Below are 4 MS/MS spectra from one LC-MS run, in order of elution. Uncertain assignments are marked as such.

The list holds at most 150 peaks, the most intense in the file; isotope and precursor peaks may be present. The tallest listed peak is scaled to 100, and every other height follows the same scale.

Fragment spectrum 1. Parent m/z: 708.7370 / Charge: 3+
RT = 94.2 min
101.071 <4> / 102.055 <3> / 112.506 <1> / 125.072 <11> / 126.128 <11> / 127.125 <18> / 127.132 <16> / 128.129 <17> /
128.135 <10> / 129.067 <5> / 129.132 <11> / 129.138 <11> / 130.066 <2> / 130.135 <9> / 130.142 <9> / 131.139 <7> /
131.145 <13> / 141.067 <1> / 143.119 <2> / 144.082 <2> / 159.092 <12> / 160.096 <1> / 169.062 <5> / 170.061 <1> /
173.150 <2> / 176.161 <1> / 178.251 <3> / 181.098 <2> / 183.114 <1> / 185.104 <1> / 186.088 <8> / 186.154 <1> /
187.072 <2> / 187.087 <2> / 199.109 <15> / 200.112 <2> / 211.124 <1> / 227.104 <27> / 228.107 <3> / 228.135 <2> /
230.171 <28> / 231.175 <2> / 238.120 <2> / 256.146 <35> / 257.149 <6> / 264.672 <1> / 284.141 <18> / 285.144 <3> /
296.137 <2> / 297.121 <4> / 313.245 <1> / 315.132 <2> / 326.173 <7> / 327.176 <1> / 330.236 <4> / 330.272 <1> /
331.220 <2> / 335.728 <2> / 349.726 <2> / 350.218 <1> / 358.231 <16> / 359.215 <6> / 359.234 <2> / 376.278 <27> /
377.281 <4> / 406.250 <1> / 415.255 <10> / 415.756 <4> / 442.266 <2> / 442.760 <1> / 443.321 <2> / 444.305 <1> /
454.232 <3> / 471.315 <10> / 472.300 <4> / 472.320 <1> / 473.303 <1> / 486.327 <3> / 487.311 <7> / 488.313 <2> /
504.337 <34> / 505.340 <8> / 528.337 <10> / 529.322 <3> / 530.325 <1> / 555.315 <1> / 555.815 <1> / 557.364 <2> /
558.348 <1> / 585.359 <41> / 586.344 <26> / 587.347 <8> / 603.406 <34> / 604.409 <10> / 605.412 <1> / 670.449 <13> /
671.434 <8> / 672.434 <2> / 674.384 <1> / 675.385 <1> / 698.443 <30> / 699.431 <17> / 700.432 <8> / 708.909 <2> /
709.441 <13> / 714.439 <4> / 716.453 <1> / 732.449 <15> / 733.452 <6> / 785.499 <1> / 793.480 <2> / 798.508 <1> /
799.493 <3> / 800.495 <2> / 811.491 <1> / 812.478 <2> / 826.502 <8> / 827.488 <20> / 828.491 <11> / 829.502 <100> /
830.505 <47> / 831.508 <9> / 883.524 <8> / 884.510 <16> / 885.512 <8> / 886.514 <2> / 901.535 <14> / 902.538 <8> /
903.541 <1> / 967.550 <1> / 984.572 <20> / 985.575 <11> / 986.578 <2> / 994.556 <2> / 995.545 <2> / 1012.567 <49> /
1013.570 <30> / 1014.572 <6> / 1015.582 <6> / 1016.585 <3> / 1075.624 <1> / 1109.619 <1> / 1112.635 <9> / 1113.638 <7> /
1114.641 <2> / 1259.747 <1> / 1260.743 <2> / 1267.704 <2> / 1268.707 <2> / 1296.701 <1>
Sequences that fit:
1. (tmt)-QLGGIQGQ(deam)PWPEVQK(tmt): moderate, 75%
2. (tmt)-QLGGIQ(deam)GQPWPEVQK(tmt): very low, 20%
Assigned peaks (first sequence):
y1	376.278
y2	504.337
y3	603.406
y4	732.449
y5	829.502
y5^2	415.255
y7	1112.635
b1	358.231
b2	471.315
b3	528.337
b4	585.359
b5	698.443
b6	826.502
b7	883.524
b8	1012.567
b9	1109.619
y2-H2O	486.327
y2-NH3	487.311
y4-H2O	714.439
y5-H2O	811.491
y5-NH3	812.478
y5-H2O^2	406.250
b8-H2O	994.556
b8-NH3	995.545
a1	330.236
a2	443.321
a4	557.364
a5	670.449
a6	798.508
a8	984.572
internal QG	186.088
internal GQ(deam)	187.072
internal Q(deam)P-CO	199.109
internal Q(deam)P	227.104
internal VQ	228.135
internal PW-CO	256.146
internal PW	284.141
internal QGQ(deam)	315.132
internal PEV	326.173
internal PEVQ	454.232
Q immonium	101.071
E immonium	102.055
W immonium	159.092
whole tag	230.171
reporter	126.128
reporter	127.125
reporter	127.132
reporter	128.129
reporter	128.135
reporter	129.132
reporter	129.138
reporter	130.135
reporter	130.142
reporter	131.139
reporter	131.145
W immonium M+1	160.096
internal Q(deam)P-CO M+1	200.112
internal Q(deam)P M+1	228.107
whole tag M+1	231.175
internal PW-CO M+1	257.149
internal PW M+1	285.144
internal PEV M+1	327.176
b1 M+1	359.234
y1 M+1	377.281
y5^2 M+1	415.756
b2 M+1	472.320
y2-NH3 M+1	488.313
y2 M+1	505.340
y3 M+1	604.409
y3 M+2	605.412
y4 M+1	733.452
y5 M+1	830.505
y5 M+2	831.508
a8 M+1	985.575
a8 M+2	986.578
b8 M+1	1013.570
b8 M+2	1014.572
b8 M+3	1015.582
y7 M+1	1113.638
y7 M+2	1114.641

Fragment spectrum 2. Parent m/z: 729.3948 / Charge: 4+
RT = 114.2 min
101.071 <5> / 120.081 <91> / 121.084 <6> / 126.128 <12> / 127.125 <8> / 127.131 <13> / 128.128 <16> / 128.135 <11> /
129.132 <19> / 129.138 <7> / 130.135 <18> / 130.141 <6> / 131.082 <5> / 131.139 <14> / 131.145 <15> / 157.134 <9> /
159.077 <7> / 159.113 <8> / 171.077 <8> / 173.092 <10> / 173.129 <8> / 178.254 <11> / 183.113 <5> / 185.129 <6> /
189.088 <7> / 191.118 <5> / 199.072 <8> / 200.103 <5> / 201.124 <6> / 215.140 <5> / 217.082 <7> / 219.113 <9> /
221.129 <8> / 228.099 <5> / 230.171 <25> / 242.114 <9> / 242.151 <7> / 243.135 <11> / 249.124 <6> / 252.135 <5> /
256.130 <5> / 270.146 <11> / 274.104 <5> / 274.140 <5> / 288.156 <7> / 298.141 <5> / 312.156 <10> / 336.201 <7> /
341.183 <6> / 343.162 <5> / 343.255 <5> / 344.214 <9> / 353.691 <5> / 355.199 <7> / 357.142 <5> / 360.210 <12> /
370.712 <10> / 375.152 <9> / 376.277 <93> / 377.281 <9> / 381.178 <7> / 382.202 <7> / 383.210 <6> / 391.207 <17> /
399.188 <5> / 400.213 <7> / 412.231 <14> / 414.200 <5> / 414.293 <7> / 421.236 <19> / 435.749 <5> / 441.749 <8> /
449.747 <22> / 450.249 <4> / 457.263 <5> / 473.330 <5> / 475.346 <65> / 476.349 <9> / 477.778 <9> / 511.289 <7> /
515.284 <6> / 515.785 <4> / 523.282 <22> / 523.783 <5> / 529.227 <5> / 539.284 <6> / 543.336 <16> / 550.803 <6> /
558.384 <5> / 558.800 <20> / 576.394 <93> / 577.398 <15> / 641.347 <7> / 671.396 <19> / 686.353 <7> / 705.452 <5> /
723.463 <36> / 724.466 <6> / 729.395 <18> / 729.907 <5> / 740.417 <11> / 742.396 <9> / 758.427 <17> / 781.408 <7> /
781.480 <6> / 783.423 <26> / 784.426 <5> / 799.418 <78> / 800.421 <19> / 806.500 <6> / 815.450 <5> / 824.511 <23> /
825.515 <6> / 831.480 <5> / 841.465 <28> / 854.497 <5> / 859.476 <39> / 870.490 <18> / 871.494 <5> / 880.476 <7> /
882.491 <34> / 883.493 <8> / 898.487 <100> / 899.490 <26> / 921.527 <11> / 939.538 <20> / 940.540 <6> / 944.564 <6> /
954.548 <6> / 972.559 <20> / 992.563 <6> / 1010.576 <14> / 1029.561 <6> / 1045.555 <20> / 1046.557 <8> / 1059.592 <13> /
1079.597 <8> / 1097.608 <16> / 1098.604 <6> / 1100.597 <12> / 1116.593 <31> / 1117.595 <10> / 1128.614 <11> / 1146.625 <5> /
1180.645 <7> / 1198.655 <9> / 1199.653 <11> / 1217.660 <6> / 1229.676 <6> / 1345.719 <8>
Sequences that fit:
1. (tmt)-NPP(ox)STGVFALESVTATSADTFTVK(tmt): very low, 35%
2. (tmt)-NP(ox)PSTGVFALESVTATSADTFTVK(tmt): very low, 35%
3. something else: very low, 30%
Assigned peaks (first sequence):
y1	376.277
y2	475.346
y3	576.394
y4	723.463
y5	824.511
y6	939.538
y7	1010.576
y8	1097.608
y9	1198.655
b1	344.214
b4	641.347
b5	742.396
b6	799.418
b7	898.487
b8	1045.555
b9	1116.593
b10	1229.676
y3-H2O	558.384
y4-H2O	705.452
y5-H2O	806.500
y6-H2O	921.527
y7-H2O	992.563
y8-H2O	1079.597
y9-H2O	1180.645
y20-H2O^2	1128.614
b6-H2O	781.408
b7-H2O	880.476
a7	870.490
parent^4	729.395
internal TG-CO	131.082
internal AL-CO	157.134
internal TG	159.077
internal ST-H2O	171.077
internal TA	173.092
internal VT-CO	173.129
internal VT-H2O	183.113
internal AL	185.129
internal ST	189.088
internal FA-CO	191.118
internal ES-H2O	199.072
internal VT	201.124
internal LE-CO	215.140
internal ES	217.082
internal FA	219.113
internal TF-CO	221.129
internal LE	243.135
internal TF	249.124
internal TAT-H2O	256.130
internal SVT-H2O	270.146
internal SAD	274.104
internal TAT	274.140
internal SVT	288.156
internal PP(ox)S	298.141
internal TSAD	375.152
internal PP(ox)ST	399.188
F immonium	120.081
whole tag	230.171
reporter	126.128
reporter	127.125
reporter	127.131
reporter	128.128
reporter	128.135
reporter	129.132
reporter	129.138
reporter	130.135
reporter	130.141
reporter	131.139
reporter	131.145
F immonium M+1	121.084
y1 M+1	377.281
y2 M+1	476.349
y3 M+1	577.398
y4 M+1	724.466
b6 M+1	800.421
y5 M+1	825.515
a7 M+1	871.494
b7 M+1	899.490
y6 M+1	940.540
b8 M+1	1046.557
y8 M+1	1098.604
b9 M+1	1117.595
y9 M+1	1199.653

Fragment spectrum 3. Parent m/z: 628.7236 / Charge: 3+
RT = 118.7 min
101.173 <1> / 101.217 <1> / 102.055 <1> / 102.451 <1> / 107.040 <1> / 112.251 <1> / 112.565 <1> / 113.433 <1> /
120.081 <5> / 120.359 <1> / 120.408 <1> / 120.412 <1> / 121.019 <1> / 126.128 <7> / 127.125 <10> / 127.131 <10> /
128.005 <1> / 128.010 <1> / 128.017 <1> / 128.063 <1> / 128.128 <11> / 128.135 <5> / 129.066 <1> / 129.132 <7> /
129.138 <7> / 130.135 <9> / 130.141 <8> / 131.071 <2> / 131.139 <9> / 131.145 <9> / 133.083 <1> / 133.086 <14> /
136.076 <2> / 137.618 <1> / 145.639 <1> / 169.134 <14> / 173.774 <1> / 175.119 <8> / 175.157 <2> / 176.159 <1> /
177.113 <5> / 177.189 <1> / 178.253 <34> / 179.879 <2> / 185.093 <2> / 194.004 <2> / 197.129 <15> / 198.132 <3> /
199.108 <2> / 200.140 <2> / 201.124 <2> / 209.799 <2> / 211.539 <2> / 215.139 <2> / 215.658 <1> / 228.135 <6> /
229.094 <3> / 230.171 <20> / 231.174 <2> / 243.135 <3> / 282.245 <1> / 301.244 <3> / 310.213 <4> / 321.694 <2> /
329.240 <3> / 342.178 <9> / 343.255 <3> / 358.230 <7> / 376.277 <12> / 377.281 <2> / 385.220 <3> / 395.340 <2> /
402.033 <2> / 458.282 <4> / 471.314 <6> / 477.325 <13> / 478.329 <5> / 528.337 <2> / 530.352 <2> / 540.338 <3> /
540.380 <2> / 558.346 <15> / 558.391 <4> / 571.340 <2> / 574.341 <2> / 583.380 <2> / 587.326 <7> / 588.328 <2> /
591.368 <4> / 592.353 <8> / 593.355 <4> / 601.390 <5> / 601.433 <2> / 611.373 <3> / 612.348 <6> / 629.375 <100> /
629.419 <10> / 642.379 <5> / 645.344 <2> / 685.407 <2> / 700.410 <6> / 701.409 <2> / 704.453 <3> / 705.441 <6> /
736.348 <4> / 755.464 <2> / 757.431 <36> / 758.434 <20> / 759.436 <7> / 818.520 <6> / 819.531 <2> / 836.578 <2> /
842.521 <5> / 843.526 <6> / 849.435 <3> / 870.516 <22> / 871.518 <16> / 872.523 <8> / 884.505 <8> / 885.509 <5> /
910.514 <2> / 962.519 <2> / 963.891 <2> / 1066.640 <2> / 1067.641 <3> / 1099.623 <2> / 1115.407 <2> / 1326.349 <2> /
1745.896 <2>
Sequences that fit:
1. (tmt)-VEELGIPVLLN(deam)TK(tmt): very high, 98%
Chemical formula: C81[13C]8H152N16[15N]2O25 | Monoisotopic mass: 1883.1385 Da | Stretches of unproven order: P7-V8
Assigned peaks:
y1	376.277
y2	477.325
y3	592.353
y4	705.441
y5	818.520
b1	329.240
b2	458.282
b3	587.326
b4	700.410
b5	757.431
b6	870.516
b8	1066.640
y3-H2O	574.341
a1	301.244
a6	842.521
internal IPV	310.213
E immonium	102.055
whole tag	230.171
reporter	126.128
reporter	127.125
reporter	127.131
reporter	128.128
reporter	128.135
reporter	129.132
reporter	129.138
reporter	130.135
reporter	130.141
reporter	131.139
reporter	131.145
whole tag M+1	231.174
y1 M+1	377.281
y2 M+1	478.329
b3 M+1	588.328
y3 M+1	593.355
b4 M+1	701.409
b5 M+1	758.434
b5 M+2	759.436
y5 M+1	819.531
a6 M+1	843.526
b6 M+1	871.518
b6 M+2	872.523

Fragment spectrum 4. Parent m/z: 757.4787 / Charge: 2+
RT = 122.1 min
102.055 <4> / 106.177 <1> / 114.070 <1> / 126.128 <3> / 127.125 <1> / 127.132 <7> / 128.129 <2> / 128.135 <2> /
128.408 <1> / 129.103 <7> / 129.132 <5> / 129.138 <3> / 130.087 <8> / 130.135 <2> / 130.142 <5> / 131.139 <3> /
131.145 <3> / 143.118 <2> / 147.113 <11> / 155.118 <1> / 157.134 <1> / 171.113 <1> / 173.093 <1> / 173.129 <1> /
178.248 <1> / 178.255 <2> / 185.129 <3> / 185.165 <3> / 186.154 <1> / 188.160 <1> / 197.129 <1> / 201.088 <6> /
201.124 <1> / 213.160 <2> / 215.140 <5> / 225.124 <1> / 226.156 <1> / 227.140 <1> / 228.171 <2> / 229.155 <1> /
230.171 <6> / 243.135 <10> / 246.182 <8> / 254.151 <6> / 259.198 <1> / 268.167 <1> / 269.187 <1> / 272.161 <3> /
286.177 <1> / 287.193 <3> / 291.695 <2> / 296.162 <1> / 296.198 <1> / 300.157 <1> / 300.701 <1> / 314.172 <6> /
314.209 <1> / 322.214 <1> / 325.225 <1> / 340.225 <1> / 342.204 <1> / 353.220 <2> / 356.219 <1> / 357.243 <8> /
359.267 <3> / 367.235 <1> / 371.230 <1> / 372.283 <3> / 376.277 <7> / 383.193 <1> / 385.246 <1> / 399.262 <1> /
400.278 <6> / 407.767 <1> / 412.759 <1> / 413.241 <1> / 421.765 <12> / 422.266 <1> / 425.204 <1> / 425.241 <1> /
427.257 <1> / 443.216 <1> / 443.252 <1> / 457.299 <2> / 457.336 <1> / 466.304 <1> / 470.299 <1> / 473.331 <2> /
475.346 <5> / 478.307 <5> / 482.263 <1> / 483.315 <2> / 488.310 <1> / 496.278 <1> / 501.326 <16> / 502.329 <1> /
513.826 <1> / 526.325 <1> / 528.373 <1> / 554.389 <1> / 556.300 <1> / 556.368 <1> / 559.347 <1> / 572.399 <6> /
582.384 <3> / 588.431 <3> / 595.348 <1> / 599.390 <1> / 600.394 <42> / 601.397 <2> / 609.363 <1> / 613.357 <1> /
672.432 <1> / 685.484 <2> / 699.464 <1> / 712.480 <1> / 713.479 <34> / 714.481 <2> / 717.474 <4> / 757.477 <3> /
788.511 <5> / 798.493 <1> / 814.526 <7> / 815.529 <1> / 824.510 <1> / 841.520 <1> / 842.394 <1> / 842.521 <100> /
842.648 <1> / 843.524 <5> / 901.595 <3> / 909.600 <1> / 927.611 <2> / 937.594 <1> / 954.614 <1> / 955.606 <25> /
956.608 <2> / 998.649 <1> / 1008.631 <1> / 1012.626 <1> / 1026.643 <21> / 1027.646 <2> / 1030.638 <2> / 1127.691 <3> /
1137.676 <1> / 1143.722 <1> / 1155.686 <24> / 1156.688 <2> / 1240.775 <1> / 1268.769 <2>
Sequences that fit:
1. GLTVLELAELVK(tmt): high, 90%
Chemical formula: C67[13C]4H125N14[15N]O20 | Monoisotopic mass: 1512.9330 Da | Stretches of unproven order: G1-L2
Assigned peaks:
y1	376.277
y2	475.346
y3	588.431
y4	717.474
y5	788.511
y6	901.595
y7	1030.638
y8	1143.722
b2	171.113
b3	272.161
b4	371.230
b6	613.357
y2-H2O	457.336
y4-H2O	699.464
y7-H2O	1012.626
b3-H2O	254.151
b4-H2O	353.220
b5-H2O	466.304
b6-H2O	595.348
a2	143.118
parent^2	757.477
E immonium	102.055
whole tag	230.171
reporter	126.128
reporter	127.125
reporter	127.132
reporter	128.129
reporter	128.135
reporter	129.132
reporter	129.138
reporter	130.135
reporter	130.142
reporter	131.139
reporter	131.145

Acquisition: Organism of origin: Desulfitobacterium hafniense DCB-2. Protein cleavage by trypsin. Data were collected with HCD fragmentation on Orbitrap Fusion Lumos.